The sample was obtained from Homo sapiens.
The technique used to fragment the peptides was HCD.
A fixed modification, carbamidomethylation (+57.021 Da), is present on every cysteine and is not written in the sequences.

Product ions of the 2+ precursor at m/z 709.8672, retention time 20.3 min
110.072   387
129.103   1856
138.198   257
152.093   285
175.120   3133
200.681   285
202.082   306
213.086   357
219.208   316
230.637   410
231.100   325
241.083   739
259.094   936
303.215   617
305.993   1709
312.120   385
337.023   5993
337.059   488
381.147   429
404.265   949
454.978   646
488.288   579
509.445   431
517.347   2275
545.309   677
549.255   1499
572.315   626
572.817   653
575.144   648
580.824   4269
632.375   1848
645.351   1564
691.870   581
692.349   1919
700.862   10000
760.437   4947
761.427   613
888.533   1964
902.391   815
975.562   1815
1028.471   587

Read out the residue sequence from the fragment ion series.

The precursor ion at m/z 709.8672 carries charge 2+, so its neutral mass is 1417.720 Da.

Here is the y series, read from the C-terminus and starting from water plus a proton (19.018):
y1 175.120: +156.102 = R
y2 303.215: +128.095 = K
y3 404.265: +101.050 = T
y4 517.347: +113.082 = L/I
y5 632.375: +115.028 = a gap consistent with D
y6 760.437: +128.062 = Q
y7 888.533: +128.096 = K
y8 975.562: +87.029 = S
Difference between MH+ and the last y ion: 443.17 = a gap that this step does not resolve

b ladder, starting at 1.007 for a proton, read from the N-terminus:
b2 259.094: +258.087 = a gap consistent with E + E
b? 902.391: +643.297 = a gap that this step does not resolve

Across the two ladders, b 259.094 to the complement of y 975.562: 185.08 = maybe A + N, or G + Q; order not shown

These singly charged ions give only part of the sequence: [258.087][185.08]SKQ[115.028]LTKR. Read L as L or I.

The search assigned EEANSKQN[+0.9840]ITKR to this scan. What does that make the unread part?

Gap 258.087 -> EE (258.085)
Gap 185.08 -> AN (185.080)
Gap 115.028 -> N[+0.9840] (115.027)
Whole peptide: calculated 1417.716 Da, measured 1417.720.

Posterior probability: 99%
Ion assignments: y1 = 175.120, y2 = 303.215, y3 = 404.265, y4 = 517.347, y5 = 632.375, y6 = 760.437, y7 = 888.533, y8 = 975.562, y8^2 = 488.288, y9^2 = 545.309, y10^2 = 580.824, y11^2 = 645.351, b2 = 259.094, b8 = 902.391, y10-17^2 = 572.315, b2-18 = 241.083, b3-18 = 312.120, a2 = 231.100, precursor-18^2 = 700.862, NS internal = 202.082, y10-17^2 isotope = 572.817